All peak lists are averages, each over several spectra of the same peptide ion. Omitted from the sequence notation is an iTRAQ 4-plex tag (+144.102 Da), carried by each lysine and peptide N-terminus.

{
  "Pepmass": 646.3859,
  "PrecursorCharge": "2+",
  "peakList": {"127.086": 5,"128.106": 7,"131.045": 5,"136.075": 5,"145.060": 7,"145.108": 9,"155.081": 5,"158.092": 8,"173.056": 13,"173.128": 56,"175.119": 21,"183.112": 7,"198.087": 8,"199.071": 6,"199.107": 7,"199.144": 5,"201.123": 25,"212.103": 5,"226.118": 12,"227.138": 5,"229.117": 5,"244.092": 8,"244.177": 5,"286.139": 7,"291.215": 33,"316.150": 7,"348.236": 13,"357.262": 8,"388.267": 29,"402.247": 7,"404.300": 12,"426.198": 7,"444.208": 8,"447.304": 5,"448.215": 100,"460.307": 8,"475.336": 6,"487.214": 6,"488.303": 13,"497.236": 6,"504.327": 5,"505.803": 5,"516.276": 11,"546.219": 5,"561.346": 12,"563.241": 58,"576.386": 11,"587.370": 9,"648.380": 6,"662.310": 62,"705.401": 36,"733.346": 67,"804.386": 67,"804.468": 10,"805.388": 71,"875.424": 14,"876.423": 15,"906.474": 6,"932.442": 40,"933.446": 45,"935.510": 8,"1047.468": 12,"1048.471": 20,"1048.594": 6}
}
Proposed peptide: VIMVGSGGVGK
Probability correct: 99%
Molecular formula: C51[13C]6H102N14[15N]2O15S; Share of listed intensity explained: 17%; Order taken from the database: none
What each peak is:
145.108	cleaved tag
244.177	b1
291.215	y1
348.236	y2
357.262	b2
447.304	y3
460.307	a3
488.303	b3
504.327	y4
561.346	y5
587.370	b4
648.380	y6
705.401	y7
804.468	y8
935.510	y9
1048.594	y10

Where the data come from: Organism: Plasmodium falciparum. Peptides were fragmented with HCD.